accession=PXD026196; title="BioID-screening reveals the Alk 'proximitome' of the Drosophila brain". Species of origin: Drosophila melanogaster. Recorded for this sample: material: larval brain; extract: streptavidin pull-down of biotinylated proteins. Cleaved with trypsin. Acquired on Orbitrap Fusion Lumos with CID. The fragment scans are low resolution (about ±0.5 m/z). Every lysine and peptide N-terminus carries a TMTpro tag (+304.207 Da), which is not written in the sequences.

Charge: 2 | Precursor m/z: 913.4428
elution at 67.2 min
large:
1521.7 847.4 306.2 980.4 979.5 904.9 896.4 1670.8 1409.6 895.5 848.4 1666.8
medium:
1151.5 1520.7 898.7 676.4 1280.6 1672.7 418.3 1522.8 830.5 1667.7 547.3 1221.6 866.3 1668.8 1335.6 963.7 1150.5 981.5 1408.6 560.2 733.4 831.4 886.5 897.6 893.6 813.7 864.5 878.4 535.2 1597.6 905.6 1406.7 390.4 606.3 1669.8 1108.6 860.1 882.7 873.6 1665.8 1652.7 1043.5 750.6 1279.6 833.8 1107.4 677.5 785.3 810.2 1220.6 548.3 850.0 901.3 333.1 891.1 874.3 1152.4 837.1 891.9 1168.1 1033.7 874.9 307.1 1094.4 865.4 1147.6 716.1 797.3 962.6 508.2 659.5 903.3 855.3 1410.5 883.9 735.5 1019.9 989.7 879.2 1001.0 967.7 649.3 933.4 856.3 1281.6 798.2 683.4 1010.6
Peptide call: IEEGMDQINADMR (near certain, 99%)
Modified residues: only the fixed ones; Mass error: +2.2 ppm; Share of listed intensity explained: 26%; Cleavages seen: 9 of 12; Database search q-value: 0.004; Protein: Synaptosomal-associated protein 25 (Snap25, P36975); Location: 67-79; Species: Drosophila melanogaster; Measured neutral mass: 1824.871 Da; Residues whose order the peaks leave open: N9-D11, M12-R13
Peak assignments: 306.2 y2, 606.3 y5, 847.4 y7, 962.6 y8, 1150.5 y10, 1279.6 y11, 1408.6 y12, 418.3 b1, 547.3 b2, 676.4 b3, 733.4 b4, 864.5 b5, 979.5 b6, 1107.4 b7, 1220.6 b8, 1520.7 b11, 904.9 prec-H2O++, 677.5 b3 iso1, 865.4 b5 iso1